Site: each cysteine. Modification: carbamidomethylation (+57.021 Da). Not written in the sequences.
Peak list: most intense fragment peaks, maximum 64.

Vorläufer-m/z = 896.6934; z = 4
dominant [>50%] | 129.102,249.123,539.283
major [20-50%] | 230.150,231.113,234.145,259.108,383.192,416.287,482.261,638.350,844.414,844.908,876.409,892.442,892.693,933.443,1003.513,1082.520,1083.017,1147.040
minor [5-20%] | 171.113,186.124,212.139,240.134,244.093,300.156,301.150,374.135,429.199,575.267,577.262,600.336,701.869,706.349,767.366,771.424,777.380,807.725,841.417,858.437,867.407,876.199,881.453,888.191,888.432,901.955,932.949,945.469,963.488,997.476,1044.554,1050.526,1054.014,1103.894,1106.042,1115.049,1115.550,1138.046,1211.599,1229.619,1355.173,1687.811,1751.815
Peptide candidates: {"EFDGKSLVSVTKEGLELPEDEEEKKKM(ox)EESK": 0.90}
Molecular formula: C153H251N37O59S
Theoretical neutral mass: 3582.7499 Da
Backbone bonds with an ion: 13 of 30
Measured neutral mass: 3582.744 Da
Order not shown by the fragments: E1-K5, S6-L7, V8-S9, P18-K25, K26-E29, S30-K31
Fragment annotation:
mz,ion
129.102,y1-H2O
234.145,y2
249.123,a2
259.108,b2-H2O
300.156,internal EGL
301.150,internal DGK
374.135,b3-H2O
429.199,internal EGLE
575.267,y5-CH4SO
577.262,b5
701.869,b13-H2O++
767.366,y6
777.380,b7
807.725,y20+++
841.417,y21+++
858.437,b8-H2O
867.407,y14-H2O++
876.409,y14++
892.442,precursor-NH3++++
892.693,precursor-NH3++++ M+1
932.949,y15++
933.443,y15++ M+1
945.469,b9-H2O
963.488,b9
997.476,y16++
1044.554,b10-H2O
1050.526,y18-CH4SO++
1054.014,y17++
1082.520,y18++
1083.017,y18++ M+1
1115.049,y19-CH4SO++
1115.550,y19-CH4SO++ M+1
1138.046,y19-H2O++
1147.040,y19++
1687.811,y14-CH4SO
1751.815,y14

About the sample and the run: Organism: Homo sapiens. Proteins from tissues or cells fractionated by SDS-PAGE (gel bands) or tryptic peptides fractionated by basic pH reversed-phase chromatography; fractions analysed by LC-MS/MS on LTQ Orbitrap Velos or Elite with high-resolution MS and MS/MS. Sample details: clinical group: histologically normal; time: fetal; material: ovary; extract: basic reversed-phase peptide fractionation; method: basic reversed-phase fractionation, LTQ Orbitrap Elite; fraction: 05. Proteins were subjected to digestion with trypsin. Fragmented using HCD.